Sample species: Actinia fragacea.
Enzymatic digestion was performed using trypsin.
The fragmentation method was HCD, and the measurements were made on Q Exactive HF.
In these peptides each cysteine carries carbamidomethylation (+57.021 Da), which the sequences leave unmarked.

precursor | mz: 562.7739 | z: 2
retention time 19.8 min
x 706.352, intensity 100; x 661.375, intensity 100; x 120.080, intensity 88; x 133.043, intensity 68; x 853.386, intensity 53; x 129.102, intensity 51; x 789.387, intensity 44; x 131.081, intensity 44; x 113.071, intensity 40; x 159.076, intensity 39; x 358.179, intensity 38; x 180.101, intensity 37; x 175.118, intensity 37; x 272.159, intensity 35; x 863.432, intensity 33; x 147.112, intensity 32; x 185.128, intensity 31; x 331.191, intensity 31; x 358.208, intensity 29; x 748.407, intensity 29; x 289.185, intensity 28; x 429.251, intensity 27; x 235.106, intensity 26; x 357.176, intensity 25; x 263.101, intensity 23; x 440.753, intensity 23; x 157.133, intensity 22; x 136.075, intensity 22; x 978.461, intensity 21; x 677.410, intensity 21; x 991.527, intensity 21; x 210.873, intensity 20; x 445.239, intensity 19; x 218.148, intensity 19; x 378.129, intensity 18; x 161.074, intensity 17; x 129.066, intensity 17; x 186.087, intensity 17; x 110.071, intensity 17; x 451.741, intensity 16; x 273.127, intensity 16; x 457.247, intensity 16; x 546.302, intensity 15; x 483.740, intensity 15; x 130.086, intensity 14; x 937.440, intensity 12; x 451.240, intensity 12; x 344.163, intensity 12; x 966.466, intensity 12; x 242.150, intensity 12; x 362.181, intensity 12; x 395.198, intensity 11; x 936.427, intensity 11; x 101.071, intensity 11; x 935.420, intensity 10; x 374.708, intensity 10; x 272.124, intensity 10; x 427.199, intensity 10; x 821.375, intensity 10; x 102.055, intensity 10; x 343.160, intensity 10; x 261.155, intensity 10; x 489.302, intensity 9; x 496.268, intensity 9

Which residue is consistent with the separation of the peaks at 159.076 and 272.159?
Delta = 113.083; match: leucine or isoleucine (L/I) (residue mass 113.084).

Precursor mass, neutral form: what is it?
1123.533 Da, calculated as (m/z − 1.00728) × 2.

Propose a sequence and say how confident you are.
SALM(ox)GCSIAAK
Posterior probability: 99%

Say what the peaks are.
129.102: y1-18, 130.086: y1-17, 131.081: a2, 133.043: imm(C(cam)), 147.112: y1, 159.076: b2, 218.148: y2, 272.159: b3, 289.185: y3, 395.198: y8-64(2+), 427.199: y8(2+), 451.741: y9-64(2+), 483.740: y9(2+), 489.302: y5, 706.352: y7, 789.387: y8-64, 853.386: y8, 966.466: y9
Probably mixed in: FDDSPGGFKR (2+), giving 175.118: y1, 263.101: b2, 378.129: b3, 661.375: y6, 748.407: y7, 863.432: y8, 978.461: y9